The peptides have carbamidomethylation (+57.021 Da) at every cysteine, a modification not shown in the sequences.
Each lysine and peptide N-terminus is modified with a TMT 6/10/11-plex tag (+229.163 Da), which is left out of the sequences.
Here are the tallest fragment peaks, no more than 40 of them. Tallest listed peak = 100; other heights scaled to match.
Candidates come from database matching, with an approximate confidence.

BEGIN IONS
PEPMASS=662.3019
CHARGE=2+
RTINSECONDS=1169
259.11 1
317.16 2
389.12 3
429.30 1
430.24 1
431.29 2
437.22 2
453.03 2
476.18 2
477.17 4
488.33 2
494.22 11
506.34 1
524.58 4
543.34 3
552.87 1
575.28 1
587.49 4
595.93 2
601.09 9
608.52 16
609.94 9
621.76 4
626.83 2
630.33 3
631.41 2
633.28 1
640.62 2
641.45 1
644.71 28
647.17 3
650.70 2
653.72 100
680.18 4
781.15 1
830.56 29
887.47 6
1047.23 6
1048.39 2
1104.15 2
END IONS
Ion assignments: 437.22 (y4+); 494.22 (y5+ +G); 680.18 (y6+ +W); 543.34 (b3+ +AQN); 644.71 (b4+ +T); 830.56 (b5+ +W); 887.47 (b6+ +G); 476.18 (y5-H2O+); 477.17 (y5-NH3+); 653.72 (p-H2O++)
Best hit: AQNTWGCGNS, firm, 99%
Matched intensity: 67%
Bond coverage: 4 of 9
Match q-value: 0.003
Source protein: Prelamin-A/C (LMNA, P02545)
Residues: 516-525
Organism: Homo sapiens
Cleavage: one end was not made by the enzyme

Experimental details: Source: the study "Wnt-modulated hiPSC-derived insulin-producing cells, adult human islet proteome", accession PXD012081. Sample: Homo sapiens. Sample details: run type: fraction series; material: hiPSC-derived pancreatic endocrine cells and adult pancreatic islets (mixed in TMT pool); extract: basic pH reversed-phase peptide fraction. The peptides result from digestion with trypsin. The instrument in this experiment was Orbitrap Fusion; ions were fragmented by CID. Low-resolution MS/MS; allow 0.5 m/z on fragment masses.